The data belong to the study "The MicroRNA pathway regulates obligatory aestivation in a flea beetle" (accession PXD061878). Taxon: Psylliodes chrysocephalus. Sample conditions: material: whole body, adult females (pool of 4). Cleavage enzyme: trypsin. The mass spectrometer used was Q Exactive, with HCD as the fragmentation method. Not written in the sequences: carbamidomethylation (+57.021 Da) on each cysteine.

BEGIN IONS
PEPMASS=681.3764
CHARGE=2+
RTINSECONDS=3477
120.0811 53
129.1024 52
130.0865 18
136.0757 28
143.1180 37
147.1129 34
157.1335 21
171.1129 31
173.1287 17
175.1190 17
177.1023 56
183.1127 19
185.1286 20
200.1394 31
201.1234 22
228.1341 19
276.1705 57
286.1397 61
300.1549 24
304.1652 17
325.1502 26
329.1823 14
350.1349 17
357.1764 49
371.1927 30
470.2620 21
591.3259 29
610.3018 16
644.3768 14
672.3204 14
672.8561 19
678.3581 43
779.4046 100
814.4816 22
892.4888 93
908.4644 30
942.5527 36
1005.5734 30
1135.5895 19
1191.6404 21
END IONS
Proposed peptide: AVDALLTSPFATR
Posterior probability: 99%
Elemental formula: C61H100N16O19; Calculated mass: 1360.7351 Da; Matched intensity: 53%; Cleavages seen: 8 of 12; Source protein: Translocation protein SEC62 (PSYICH_LOCUS7613, A0A9P0CQQ7); Position in protein: 59-71; Species: Psylliodes chrysocephalus; Order not shown by the fragments: A1-V2, P9-T12
Labelled peaks:
ion	m/z
y7	779.4046
y8	892.4888
b3	286.1397
imm F	120.0811
b4	357.1764
y6	678.3581
a2	143.1180
b2	171.1129
y9	1005.5734
y5	591.3259
internal DAL	300.1549
b5	470.2620
y11	1191.6404
internal AL-CO	157.1335
internal AL	185.1286
parent-NH3²⁺	672.8561
y1	175.1190
a4	329.1823